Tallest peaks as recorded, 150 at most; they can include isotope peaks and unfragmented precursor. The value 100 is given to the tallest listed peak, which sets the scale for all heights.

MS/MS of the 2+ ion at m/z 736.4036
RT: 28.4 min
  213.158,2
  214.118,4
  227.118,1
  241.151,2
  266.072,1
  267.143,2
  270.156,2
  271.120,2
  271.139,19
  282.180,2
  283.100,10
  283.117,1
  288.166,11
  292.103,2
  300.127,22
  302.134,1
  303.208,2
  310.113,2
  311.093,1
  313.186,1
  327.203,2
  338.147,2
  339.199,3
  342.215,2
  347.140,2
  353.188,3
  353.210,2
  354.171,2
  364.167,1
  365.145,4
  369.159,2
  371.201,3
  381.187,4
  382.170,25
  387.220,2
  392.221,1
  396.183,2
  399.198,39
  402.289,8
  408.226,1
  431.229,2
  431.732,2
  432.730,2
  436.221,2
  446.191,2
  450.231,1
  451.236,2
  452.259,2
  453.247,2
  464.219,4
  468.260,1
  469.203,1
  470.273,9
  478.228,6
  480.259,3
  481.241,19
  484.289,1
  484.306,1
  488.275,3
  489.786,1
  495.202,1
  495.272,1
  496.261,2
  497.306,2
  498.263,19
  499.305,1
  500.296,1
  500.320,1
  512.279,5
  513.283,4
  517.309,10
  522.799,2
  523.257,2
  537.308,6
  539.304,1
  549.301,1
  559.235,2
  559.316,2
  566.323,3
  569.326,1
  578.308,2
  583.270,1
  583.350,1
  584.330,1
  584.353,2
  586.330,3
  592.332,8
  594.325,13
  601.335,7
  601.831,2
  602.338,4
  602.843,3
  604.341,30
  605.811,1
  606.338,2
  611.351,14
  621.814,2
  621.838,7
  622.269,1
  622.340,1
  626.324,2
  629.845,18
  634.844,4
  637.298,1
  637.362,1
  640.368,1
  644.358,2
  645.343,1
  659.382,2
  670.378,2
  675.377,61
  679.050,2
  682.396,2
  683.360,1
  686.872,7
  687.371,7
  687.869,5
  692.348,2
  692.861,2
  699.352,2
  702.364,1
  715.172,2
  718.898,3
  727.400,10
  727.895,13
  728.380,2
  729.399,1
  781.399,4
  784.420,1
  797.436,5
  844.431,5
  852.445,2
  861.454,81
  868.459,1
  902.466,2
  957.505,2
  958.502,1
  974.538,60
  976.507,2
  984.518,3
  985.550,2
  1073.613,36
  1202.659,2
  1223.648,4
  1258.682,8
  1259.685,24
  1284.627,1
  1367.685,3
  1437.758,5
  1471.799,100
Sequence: VNGQVIWASDVKR
Match confidence: very high, 99%
PTMs: none; Molecular formula: C65H106N20O19; Calculated monoisotopic mass: 1470.7943 Da; Mass error: -1.1 ppm; Bond coverage: 10 of 12; Precursor neutral mass: 1470.793 Da
Fragment assignments:
  213.158 int VI
  214.118 b2
  271.139 b3
  300.127 int NGQ
  302.134 int SDV
  303.208 y2
  371.201 a4
  381.187 b4-18
  382.170 b4-17
  399.198 b4
  431.229 y7^2+
  431.732 y7^2+ isotope
  470.273 a5
  480.259 b5-18
  481.241 b5-17
  498.263 b5
  499.305 y4-18
  517.309 y4
  537.308 y9^2+
  583.350 a6
  586.330 y5-18
  592.332 y10-18^2+
  594.325 b6-17
  601.335 y10^2+
  604.341 y5
  611.351 b6
  629.845 y11^2+
  675.377 y6
  686.872 y12^2+
  687.371 y12^2+ isotope
  687.869 y12^2+ 2nd isotope
  727.400 prec-18^2+
  727.895 prec-17^2+
  797.436 b7
  844.431 y7-17
  861.454 y7
  868.459 b8
  957.505 y8-17
  958.502 y8-17 isotope
  974.538 y8
  1073.613 y9
  1258.682 y11
  1471.799 prec

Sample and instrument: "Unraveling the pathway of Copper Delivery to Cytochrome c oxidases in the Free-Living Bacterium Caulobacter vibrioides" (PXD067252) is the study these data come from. The sample derives from Caulobacter vibrioides NA1000. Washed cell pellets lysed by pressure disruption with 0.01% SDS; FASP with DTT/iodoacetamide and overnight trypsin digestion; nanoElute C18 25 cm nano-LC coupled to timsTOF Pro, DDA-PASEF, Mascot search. Sample conditions: strain: NA1000; material: whole cells. Proteolysis: trypsin. These spectra were measured on timsTOF Pro.